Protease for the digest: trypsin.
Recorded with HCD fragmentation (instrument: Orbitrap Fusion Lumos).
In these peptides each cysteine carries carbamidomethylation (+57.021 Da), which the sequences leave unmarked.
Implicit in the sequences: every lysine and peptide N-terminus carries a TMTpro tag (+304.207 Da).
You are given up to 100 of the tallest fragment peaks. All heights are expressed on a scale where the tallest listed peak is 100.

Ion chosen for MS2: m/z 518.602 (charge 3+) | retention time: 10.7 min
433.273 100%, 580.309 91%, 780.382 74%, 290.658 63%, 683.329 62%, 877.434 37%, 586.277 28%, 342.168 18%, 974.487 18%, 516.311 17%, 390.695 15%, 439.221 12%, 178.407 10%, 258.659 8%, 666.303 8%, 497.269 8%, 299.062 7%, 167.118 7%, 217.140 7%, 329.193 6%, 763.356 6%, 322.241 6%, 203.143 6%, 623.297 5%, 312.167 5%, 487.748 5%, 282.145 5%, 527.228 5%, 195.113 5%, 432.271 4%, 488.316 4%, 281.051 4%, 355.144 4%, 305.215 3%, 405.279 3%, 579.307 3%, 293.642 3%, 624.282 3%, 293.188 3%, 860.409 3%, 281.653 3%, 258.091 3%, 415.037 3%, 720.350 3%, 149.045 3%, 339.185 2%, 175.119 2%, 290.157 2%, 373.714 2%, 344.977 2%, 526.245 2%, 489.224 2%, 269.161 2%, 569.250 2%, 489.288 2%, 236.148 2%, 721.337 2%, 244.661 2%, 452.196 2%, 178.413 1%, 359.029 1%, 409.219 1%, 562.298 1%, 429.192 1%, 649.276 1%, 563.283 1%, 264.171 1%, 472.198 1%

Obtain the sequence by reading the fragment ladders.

The precursor ion (m/z 518.602, charge 3+) has a neutral mass of 1552.784 Da.

y series from the C-terminal end, starting value H2O + H+ (19.018):
y1 175.119: +156.101 = R
y3 329.193: +154.074 = a gap consistent with G + P
y4 489.224: +160.031 = C(+57.02)
y5 586.277: +97.053 = P
y6 683.329: +97.052 = P
y7 780.382: +97.053 = P
y8 877.434: +97.052 = P
y9 974.487: +97.053 = P
Intact peptide (MH+) less the final y ion: 579.30 = a gap consistent with M(+15.99) + Q, after taking off the terminal +304.21

b ladder, starting at 1.007 for a proton, read from the N-terminus:
b1 433.273: +432.266 = Q with the terminal +304.21
b2 580.309: +147.036 = M(+15.99)

The steps fix QM(ox)PPPPPC<gap 154.074>R, where a mass stands for residues that they leave open.

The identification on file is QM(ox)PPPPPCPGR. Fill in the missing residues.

154.074 = PG (calculated 154.074)
Calculated mass 1552.781 Da; observed 1552.784 Da.

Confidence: confident, 99%
Fragment ions:
m/z 433.273: b1
m/z 580.309: b2
m/z 780.382: y7
m/z 683.329: y6
m/z 877.434: y8
m/z 586.277: y5
m/z 342.168: y6^2
m/z 974.487: y9
m/z 516.311: b2-CH4SO
m/z 390.695: y7^2
m/z 439.221: y8^2
m/z 666.303: y6-NH3
m/z 497.269: parent-CH4SO^3
m/z 167.118: PP-CO internal
m/z 329.193: y3
m/z 763.356: y7-NH3
m/z 312.167: y3-NH3
m/z 487.748: y9^2
m/z 195.113: PP internal
m/z 355.144: PPC internal
m/z 305.215: intact tag
m/z 405.279: a1
m/z 293.642: y5^2
m/z 860.409: y8-NH3
m/z 258.091: PC internal
m/z 175.119: y1
m/z 489.224: y4
m/z 569.250: y5-NH3
m/z 452.196: PPPC internal
m/z 562.298: b2-H2O
m/z 563.283: b2-NH3
m/z 472.198: y4-NH3